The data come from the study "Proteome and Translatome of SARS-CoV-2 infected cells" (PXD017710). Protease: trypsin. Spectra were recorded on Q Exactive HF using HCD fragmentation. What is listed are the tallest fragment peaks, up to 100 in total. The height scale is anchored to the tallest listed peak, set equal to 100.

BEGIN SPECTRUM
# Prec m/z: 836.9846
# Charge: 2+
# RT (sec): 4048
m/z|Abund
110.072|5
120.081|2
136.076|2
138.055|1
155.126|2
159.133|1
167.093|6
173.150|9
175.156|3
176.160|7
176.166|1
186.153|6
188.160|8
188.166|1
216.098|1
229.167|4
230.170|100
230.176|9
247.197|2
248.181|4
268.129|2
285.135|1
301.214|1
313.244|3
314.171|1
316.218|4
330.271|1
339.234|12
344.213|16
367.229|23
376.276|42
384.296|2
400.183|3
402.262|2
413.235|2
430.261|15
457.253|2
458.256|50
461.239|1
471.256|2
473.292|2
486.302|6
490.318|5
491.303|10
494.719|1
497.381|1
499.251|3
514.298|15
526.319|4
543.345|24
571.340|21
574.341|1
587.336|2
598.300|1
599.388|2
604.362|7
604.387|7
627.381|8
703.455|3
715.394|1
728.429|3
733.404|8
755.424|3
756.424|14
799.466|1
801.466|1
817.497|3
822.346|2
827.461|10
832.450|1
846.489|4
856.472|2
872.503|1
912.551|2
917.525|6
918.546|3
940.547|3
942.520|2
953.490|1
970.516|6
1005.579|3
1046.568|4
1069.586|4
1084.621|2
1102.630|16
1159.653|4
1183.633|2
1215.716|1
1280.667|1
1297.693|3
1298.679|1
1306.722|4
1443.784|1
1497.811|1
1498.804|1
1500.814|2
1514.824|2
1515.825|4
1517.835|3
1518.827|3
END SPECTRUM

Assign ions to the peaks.
ion	m/z
intact tag	230.170
a1	316.218
b1	344.213
y1	376.276
int(PSTN)	400.183
a2	430.261
b2	458.256
y2-H2O	473.292
y2	491.303
int(PSTNV)	499.251
a3	543.345
b3	571.340
y3	604.387
y4	703.455
b5	755.424
y5	817.497
b6	856.472
y6	918.546
a7	942.520
b7-NH3	953.490
b7	970.516
y7	1005.579
b8	1069.586
y8-H2O	1084.621
y8	1102.630
y9	1215.716
b10-NH3	1280.667
b10	1297.693

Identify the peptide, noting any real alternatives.
  [TMT6plex]-NNLPSTNVLDK[TMT6plex], 99%

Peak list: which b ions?
b1, b2, b3, b5, b6, b7, b8 and b10.

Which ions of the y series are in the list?
y1, y2, y3, y4, y5, y6, y7, y8 and y9.

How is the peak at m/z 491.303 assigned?
m/z 491.303 represents y2, namely the last 2 residues (DK), charge 1+.

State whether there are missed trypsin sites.
Missed sites: 0.